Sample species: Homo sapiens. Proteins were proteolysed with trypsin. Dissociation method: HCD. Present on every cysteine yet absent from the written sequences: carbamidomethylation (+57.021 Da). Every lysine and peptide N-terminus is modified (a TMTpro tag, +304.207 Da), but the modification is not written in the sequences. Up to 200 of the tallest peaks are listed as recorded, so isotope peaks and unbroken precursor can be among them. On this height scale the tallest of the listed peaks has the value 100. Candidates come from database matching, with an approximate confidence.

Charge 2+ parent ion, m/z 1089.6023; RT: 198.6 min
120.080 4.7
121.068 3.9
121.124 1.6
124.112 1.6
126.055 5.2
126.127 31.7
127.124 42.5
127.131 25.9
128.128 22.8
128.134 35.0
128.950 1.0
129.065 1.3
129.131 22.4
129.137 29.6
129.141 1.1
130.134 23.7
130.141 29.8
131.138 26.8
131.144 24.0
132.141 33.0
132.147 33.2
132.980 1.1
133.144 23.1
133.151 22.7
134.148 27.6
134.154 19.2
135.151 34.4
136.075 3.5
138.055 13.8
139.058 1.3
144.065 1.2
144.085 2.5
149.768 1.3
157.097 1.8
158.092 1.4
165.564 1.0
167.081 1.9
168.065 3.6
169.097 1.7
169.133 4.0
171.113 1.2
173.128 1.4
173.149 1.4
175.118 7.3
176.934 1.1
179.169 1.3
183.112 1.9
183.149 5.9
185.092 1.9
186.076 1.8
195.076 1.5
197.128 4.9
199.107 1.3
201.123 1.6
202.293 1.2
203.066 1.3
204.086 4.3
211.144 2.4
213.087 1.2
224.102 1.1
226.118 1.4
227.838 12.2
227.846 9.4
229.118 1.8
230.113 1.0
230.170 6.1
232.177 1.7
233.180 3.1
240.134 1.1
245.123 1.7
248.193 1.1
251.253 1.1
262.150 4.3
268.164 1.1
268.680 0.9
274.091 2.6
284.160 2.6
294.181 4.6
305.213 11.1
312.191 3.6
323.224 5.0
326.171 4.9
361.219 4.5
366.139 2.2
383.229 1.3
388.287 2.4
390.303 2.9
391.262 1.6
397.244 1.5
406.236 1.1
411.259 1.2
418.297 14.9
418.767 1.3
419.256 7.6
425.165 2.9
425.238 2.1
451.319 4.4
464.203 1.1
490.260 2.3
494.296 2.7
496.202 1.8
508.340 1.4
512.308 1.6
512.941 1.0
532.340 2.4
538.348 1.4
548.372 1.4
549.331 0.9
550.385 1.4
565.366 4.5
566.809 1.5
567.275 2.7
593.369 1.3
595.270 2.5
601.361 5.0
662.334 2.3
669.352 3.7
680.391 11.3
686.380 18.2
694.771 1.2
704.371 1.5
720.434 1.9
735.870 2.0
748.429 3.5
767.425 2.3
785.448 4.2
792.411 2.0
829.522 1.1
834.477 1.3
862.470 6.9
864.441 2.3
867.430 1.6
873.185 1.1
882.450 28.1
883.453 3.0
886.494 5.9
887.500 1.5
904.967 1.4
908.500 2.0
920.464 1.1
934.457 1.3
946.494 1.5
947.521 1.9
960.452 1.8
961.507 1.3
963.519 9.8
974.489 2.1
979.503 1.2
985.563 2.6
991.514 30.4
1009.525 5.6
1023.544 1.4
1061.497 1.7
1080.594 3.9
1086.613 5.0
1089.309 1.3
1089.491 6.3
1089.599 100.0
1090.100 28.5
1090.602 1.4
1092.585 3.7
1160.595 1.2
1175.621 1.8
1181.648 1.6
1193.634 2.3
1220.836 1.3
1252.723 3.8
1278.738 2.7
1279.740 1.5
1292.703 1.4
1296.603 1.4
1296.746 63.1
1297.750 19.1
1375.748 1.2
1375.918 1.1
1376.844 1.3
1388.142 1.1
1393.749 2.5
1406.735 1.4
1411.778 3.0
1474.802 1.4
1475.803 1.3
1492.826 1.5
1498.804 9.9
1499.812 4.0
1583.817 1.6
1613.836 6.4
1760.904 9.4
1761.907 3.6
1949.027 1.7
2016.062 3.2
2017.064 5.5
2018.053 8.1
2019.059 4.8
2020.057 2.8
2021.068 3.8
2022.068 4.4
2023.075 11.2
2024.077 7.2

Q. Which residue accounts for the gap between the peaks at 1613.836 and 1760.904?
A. The gap amounts to 147.068; the matching residue is phenylalanine (F) at residue mass 147.068.

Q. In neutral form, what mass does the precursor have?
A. M = (m/z − 1.00728) × 2 = 2177.190 Da.

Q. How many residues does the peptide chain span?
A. Number of residues: 17.

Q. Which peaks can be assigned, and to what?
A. y1 175.12, y2 262.15, y3 361.22, y4 490.26, y6 686.38, y7 785.45, y8 886.49, y9 985.56, y10 1086.61, y12 1296.75, y13 1411.78, y14 1498.80, y15 1613.84, y16 1760.90, b1 418.30, b2 565.37, b3 680.39, b4 767.43, b5 882.45, b6 979.50, b7 1092.59, b8 1193.63, b9 1292.70, b10 1393.75, b11 1492.83, y1-NH3 158.09, y2-NH3 245.12, y6-NH3 669.35, y12-H2O 1278.74, b5-H2O 864.44, b8-H2O 1175.62, b10-H2O 1375.75, b11-H2O 1474.80, a1 390.30, precursor-H2O++ 1080.59, precursor++ 1089.60, internal-VP-CO 169.13, internal-TV-CO 173.13, internal-TV-H2O 183.11, internal-PI-CO 183.15, internal-DP-CO 185.09, internal-VP 197.13, internal-TV 201.12, internal-DS 203.07, internal-PI 211.14, internal-DP 213.09, internal-VE 229.12, internal-PIT-H2O 294.18, internal-PIT 312.19, internal-DPI 326.17, internal-VTVP 397.24, internal-PITV 411.26, internal-VPVE 425.24, internal-PITVT 512.31, immonium F 120.08, tag ion 305.21, tag reporter 126.13, tag reporter 127.12, tag reporter 127.13, tag reporter 128.13, tag reporter 128.13, tag reporter 129.13, tag reporter 129.14, tag reporter 129.14, tag reporter 130.13, tag reporter 130.14, tag reporter 131.14, tag reporter 131.14, tag reporter 132.14, tag reporter 132.15, tag reporter 133.14, tag reporter 133.15, tag reporter 134.15, tag reporter 134.15, tag reporter 135.15, b5 isotope 883.45, y8 isotope 887.50, precursor++ isotope 1090.10, precursor++ 2nd isotope 1090.60, y12-H2O isotope 1279.74, y12 isotope 1297.75, b11-H2O isotope 1475.80, y14 isotope 1499.81, y16 isotope 1761.91

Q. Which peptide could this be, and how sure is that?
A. LFDSDPITVTVPVEVSR
Confidence: 99%

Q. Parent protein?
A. Clusterin (CLU, P10909), residues 409 to 425.

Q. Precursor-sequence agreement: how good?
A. The m/z calculates to 1089.6025, so the error is -0.2 ppm.

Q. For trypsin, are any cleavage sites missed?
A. None.